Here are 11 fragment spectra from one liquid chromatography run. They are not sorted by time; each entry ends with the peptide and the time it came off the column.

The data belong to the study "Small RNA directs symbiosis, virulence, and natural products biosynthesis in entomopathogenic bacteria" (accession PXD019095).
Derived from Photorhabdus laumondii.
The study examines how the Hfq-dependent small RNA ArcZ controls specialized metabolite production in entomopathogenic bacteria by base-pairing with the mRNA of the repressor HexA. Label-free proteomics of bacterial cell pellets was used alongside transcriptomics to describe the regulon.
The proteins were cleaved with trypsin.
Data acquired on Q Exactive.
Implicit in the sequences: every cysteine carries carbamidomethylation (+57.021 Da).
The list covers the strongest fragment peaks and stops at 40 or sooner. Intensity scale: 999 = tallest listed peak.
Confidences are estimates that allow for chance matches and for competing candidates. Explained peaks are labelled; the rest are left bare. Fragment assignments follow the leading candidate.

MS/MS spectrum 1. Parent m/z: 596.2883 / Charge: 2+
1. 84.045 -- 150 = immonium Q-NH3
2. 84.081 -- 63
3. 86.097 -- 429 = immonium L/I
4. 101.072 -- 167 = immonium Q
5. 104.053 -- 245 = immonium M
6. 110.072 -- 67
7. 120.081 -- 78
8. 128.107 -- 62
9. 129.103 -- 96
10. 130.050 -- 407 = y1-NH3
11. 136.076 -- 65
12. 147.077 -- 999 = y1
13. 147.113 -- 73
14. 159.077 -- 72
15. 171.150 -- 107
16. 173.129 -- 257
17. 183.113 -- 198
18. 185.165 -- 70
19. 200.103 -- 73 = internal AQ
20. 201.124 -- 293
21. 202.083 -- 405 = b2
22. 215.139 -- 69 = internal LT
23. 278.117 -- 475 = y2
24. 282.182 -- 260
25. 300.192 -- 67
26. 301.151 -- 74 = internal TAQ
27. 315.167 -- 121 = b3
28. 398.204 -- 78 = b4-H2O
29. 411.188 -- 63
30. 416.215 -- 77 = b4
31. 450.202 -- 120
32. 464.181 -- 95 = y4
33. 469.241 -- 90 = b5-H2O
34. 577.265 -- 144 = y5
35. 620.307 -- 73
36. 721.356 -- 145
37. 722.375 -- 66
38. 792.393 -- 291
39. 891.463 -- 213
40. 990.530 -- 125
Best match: SNLTAQIN[Deamidated]AMQ
Assignment confidence: 95%
Retention time: 33.5 min

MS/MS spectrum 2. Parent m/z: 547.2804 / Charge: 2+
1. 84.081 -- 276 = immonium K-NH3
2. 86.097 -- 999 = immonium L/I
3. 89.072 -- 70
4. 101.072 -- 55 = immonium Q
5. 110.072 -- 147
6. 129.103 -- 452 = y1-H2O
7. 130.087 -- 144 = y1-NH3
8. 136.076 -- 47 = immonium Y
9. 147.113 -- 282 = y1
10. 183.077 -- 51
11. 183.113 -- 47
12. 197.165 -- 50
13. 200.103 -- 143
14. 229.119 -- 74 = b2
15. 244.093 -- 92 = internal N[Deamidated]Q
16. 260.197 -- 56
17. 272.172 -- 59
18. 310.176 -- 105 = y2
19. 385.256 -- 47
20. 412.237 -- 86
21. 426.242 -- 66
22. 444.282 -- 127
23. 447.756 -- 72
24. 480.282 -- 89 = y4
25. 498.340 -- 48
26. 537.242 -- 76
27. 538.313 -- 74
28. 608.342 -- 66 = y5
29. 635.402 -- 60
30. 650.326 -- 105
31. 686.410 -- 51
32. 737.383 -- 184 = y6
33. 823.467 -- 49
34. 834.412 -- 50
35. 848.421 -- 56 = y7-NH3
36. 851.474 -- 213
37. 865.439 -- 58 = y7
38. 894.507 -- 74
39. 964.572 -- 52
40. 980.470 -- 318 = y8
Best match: LN[Deamidated]QEQGLYK
Assignment confidence: 99%
Retention time: 19.6 min

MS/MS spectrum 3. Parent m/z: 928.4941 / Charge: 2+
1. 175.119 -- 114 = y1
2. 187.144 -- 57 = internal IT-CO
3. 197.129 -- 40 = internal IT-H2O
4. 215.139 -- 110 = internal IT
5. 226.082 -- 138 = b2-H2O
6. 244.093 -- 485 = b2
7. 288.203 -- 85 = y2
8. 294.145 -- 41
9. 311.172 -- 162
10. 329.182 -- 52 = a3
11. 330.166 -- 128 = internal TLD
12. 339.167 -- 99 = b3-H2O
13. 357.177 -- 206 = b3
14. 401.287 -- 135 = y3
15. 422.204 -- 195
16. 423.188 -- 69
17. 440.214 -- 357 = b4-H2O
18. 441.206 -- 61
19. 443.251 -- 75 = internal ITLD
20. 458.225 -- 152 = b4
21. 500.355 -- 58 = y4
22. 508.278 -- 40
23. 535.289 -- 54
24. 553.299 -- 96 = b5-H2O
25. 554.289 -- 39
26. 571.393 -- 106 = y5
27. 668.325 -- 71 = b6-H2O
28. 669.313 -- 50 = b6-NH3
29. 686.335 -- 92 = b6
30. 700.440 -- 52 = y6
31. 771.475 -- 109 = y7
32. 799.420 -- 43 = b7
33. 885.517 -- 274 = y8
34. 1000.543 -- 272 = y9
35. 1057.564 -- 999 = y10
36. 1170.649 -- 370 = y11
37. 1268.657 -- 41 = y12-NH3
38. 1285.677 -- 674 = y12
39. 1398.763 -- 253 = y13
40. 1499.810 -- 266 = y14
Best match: ENITLDLGN[Deamidated]NAEAVILR
Assignment confidence: 95%
Retention time: 60.8 min

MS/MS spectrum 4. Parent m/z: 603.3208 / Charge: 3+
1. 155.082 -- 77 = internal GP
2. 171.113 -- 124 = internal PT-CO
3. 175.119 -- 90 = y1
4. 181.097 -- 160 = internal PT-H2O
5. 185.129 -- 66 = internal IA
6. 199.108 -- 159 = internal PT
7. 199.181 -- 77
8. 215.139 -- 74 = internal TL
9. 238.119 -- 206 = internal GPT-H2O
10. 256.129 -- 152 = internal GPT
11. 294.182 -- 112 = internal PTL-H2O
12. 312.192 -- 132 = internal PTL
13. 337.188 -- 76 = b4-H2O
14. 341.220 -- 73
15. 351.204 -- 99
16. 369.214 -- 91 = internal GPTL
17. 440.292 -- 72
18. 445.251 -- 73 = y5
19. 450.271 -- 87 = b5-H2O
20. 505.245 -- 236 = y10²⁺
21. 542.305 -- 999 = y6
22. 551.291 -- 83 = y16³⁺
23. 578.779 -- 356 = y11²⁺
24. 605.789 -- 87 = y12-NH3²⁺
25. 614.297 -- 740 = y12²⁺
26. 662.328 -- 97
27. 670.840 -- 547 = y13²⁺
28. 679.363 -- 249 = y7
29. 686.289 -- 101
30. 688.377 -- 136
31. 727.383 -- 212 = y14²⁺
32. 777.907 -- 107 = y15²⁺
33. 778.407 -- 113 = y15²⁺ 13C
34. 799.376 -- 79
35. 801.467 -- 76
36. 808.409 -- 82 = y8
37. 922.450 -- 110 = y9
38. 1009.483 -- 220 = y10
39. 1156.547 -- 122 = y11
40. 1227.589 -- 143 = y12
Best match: VGPTLIAFSNEHPGAAAR
Assignment confidence: 99%
Retention time: 39.0 min

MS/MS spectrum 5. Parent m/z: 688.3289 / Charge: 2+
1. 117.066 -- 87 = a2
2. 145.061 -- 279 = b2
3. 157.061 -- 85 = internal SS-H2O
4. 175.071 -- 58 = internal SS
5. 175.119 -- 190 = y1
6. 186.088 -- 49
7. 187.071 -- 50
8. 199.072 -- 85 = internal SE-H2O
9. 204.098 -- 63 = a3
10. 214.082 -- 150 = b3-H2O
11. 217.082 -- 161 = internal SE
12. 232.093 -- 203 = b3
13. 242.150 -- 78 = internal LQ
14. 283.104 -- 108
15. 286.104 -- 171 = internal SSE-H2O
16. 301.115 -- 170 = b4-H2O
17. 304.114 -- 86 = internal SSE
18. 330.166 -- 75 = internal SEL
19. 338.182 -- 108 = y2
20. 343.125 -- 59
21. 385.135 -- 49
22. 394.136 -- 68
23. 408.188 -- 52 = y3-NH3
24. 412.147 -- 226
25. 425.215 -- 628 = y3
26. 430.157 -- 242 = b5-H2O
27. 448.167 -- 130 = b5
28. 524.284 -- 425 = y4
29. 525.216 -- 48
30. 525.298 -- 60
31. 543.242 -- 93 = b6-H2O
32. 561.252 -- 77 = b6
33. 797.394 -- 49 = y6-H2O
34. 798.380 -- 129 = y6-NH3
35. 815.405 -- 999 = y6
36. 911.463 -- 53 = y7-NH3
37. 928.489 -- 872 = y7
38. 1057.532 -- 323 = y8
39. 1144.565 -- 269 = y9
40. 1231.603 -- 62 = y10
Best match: SGSSELQYVSYR
Assignment confidence: 99%
Retention time: 29.4 min

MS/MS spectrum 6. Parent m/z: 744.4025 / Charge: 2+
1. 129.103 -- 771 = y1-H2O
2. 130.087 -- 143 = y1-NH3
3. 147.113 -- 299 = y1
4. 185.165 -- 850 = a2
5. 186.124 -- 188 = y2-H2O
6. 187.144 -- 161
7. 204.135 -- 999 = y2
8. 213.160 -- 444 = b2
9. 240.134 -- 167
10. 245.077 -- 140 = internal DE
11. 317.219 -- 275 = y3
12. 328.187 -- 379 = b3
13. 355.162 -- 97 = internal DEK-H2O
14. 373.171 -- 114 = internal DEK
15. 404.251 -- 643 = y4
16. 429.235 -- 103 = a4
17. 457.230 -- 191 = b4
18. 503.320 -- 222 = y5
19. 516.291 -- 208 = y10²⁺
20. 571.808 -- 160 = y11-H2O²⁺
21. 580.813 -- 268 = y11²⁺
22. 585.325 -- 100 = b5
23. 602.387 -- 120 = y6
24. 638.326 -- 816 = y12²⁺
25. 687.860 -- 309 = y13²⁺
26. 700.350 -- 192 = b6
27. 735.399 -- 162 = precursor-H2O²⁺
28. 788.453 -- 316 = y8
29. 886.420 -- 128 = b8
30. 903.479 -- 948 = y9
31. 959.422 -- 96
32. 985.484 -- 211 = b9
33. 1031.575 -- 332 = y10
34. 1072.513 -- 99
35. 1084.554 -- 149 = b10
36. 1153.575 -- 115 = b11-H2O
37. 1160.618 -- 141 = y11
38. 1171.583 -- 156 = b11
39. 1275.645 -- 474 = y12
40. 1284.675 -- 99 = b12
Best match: LVDEKN[Deamidated]GEVVSIGK
Assignment confidence: 99%
Retention time: 24.6 min

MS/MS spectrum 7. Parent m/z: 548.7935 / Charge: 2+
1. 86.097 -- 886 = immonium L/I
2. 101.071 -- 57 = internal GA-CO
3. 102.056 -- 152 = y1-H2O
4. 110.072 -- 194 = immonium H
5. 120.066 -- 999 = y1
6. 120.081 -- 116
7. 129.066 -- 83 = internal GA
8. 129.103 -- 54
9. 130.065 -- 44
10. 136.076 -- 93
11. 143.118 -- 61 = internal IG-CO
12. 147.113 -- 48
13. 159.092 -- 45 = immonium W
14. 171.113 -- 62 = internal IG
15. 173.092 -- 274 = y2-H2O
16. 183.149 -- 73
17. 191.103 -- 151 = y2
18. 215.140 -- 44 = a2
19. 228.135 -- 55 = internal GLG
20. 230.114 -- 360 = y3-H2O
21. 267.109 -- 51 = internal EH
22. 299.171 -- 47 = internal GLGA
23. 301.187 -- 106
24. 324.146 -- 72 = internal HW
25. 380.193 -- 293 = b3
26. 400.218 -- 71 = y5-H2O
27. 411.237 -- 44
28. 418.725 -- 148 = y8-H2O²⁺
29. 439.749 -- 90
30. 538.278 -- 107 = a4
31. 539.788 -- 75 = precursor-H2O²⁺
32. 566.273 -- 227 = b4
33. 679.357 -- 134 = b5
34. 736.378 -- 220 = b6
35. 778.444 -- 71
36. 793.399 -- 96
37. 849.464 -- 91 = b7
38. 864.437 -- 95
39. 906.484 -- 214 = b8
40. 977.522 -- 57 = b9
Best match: IEHWIGLGAT
Assignment confidence: 99%
Retention time: 44.3 min

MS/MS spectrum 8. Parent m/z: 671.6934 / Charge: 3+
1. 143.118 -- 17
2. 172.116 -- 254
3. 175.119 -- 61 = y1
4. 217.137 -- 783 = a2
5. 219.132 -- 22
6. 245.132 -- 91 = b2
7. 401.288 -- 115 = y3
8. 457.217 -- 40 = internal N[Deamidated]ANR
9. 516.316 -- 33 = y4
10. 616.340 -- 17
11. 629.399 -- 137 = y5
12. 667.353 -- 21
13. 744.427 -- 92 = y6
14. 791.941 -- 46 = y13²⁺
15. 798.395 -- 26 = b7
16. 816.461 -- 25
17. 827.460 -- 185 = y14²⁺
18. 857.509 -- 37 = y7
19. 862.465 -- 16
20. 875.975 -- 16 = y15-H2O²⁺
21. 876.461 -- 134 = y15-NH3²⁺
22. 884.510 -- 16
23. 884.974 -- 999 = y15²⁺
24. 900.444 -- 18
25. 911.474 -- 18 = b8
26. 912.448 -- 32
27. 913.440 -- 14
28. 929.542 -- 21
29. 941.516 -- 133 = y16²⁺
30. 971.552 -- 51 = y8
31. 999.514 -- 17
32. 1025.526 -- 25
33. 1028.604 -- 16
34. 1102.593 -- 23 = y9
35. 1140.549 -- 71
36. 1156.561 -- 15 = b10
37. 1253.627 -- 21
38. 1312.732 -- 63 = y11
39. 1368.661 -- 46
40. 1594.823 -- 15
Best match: MIN[Deamidated]ANRPIMNLDLDLLR
Assignment confidence: 99%
Retention time: 66.7 min

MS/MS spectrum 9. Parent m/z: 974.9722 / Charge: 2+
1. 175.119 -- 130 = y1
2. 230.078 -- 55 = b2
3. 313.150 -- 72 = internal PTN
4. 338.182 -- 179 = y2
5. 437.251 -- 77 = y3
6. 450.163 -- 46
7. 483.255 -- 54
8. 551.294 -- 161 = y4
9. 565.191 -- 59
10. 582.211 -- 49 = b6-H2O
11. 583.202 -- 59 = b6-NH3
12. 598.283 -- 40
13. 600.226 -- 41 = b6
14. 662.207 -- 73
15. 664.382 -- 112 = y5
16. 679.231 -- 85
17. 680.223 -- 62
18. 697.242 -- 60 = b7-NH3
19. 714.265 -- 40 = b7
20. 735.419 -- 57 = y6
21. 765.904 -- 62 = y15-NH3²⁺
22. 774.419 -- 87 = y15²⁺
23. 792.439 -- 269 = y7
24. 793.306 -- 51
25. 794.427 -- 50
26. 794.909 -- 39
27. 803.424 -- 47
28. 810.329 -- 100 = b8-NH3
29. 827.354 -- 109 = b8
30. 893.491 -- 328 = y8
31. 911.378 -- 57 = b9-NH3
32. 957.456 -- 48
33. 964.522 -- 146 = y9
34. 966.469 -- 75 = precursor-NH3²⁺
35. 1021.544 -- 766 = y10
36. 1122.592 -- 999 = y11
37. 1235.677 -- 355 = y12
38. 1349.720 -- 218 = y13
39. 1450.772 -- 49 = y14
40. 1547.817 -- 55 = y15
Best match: DNN[Deamidated]GPTNLTGATGALNVYR
Assignment confidence: 90%
Retention time: 44.7 min

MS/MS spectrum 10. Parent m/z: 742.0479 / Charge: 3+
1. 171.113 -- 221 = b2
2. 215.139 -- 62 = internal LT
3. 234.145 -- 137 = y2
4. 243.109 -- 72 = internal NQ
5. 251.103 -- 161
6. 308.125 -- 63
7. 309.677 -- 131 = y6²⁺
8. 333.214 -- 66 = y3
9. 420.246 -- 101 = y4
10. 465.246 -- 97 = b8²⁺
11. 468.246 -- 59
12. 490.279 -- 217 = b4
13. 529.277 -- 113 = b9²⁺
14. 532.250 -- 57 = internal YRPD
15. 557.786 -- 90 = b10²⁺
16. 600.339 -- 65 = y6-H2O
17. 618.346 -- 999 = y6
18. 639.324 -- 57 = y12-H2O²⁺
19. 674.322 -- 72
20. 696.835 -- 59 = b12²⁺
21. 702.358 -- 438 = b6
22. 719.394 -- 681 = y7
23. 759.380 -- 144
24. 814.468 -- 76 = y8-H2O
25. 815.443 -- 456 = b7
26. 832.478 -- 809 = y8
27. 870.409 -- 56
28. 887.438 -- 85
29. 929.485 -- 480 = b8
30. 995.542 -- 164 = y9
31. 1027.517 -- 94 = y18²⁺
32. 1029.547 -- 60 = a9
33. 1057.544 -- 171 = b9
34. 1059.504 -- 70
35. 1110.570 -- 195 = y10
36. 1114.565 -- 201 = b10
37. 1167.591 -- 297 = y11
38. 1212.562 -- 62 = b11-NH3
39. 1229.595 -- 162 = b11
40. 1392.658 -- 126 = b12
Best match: AVYRPDINQGN[Deamidated]YLTPTSVSK
Assignment confidence: 99%
Retention time: 35.9 min

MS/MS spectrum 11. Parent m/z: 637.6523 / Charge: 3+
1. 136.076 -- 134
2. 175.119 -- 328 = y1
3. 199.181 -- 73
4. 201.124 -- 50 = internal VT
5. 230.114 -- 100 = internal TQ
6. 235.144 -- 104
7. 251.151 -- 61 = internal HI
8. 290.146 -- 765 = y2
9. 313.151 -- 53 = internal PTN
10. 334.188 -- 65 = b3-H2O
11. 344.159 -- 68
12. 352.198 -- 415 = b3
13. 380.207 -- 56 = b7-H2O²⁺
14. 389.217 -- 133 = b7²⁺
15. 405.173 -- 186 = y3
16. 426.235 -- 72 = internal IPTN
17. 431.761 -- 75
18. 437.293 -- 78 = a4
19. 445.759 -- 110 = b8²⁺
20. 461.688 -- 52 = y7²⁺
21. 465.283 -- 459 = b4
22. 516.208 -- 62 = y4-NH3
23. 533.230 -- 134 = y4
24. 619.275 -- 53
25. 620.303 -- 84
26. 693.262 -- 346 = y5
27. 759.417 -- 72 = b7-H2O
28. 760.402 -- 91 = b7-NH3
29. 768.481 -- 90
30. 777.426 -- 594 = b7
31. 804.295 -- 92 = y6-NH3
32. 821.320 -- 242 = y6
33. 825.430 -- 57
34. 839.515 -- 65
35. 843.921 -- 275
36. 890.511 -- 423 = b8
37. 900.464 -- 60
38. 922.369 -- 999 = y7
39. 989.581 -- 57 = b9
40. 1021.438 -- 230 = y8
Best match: ITHIPTNIVTQCQN[Deamidated]DR
Assignment confidence: 99%
Retention time: 30.0 min